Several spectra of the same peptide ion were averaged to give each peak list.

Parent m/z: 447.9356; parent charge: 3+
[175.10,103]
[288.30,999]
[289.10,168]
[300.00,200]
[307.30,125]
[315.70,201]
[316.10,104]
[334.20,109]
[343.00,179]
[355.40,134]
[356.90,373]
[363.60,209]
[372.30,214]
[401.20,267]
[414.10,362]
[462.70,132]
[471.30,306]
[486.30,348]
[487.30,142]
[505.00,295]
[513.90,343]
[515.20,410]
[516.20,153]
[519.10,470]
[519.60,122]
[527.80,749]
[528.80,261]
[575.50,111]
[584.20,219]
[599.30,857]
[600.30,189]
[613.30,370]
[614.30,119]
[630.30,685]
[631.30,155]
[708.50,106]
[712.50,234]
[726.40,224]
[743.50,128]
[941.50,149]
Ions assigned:
| m/z | ion |
|---|---|
| 175.10 | y1 |
| 288.30 | y2 |
| 401.20 | y3 |
| 515.20 | y4 |
| 630.30 | y5 |
| 315.70 | y5(2+) |
| 743.50 | y6 |
| 372.30 | y6(2+) |
| 486.30 | b4 |
| 599.30 | b5 |
| 300.00 | b5(2+) |
| 712.50 | b6 |
| 356.90 | b6(2+) |
| 414.10 | b7(2+) |
| 941.50 | b8 |
| 471.30 | b8(2+) |
| 527.80 | b9(2+) |
| 584.20 | b10(2+) |
| 726.40 | y6-NH3 |
| 575.50 | b10-H2O(2+) |
| 487.30 | b4 isotope |
| 516.20 | y4 isotope |
| 600.30 | b5 isotope |
| 631.30 | y5 isotope |
Top hit: KPM(ox)ILLDNILR
Chance of being right: 0.99
Formula: C60H108N16O16S
Theoretical neutral mass: 1340.7850 Da
Share of listed intensity explained: 71%
Bonds covered: 7 of 10
Taxon: Escherichia coli
Residues whose order the peaks leave open: K1-I4

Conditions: The sample was prepared from Escherichia coli. Fragmentation: CID. MS2 resolution: low (0.5 m/z tolerance).